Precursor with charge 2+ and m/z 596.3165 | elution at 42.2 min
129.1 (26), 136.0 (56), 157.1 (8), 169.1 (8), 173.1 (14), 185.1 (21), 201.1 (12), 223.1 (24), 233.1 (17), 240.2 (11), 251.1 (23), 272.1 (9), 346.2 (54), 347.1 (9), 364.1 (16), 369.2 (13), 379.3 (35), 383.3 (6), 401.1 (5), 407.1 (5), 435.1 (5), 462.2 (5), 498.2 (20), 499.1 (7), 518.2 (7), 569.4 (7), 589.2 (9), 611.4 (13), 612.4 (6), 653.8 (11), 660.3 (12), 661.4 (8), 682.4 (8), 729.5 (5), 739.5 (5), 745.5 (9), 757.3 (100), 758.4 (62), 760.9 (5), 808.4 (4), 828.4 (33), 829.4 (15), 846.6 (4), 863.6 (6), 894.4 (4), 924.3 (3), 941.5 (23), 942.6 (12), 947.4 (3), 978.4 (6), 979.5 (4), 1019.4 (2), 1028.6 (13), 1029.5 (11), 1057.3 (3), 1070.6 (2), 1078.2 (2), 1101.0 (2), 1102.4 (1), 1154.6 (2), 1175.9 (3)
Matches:
- YSLAPAAEELK, 99%
Modifications: none; Mass error: +0.1 ppm; Intensity explained: 60%; Backbone bonds with an ion: 7 of 10; Neutral mass: 1190.618 Da
Peaks accounted for: y7 (757.3) | y7 isotope (758.4) | b3-H2O (346.2) | y7++ (379.3) | y8 (828.4) | y1-H2O (129.1) | a2 (223.1) | y9 (941.5) | b2 (251.1) | b2-H2O (233.1) | b3 (364.1) | y8 isotope (829.4) | y10 (1028.6) | y9 isotope (942.6) | y6 (660.3) | y5 (589.2) | y4 (518.2) | a4 (407.1) | b4 (435.1) | y9-H2O++ (462.2) | y7-H2O (739.5)

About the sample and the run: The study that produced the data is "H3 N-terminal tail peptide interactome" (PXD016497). The sample was obtained from Xenopus laevis. Digestion: trypsin. Fragmentation by HCD; spectra measured on Orbitrap Fusion. Low-resolution MS/MS; allow 0.5 m/z on fragment masses.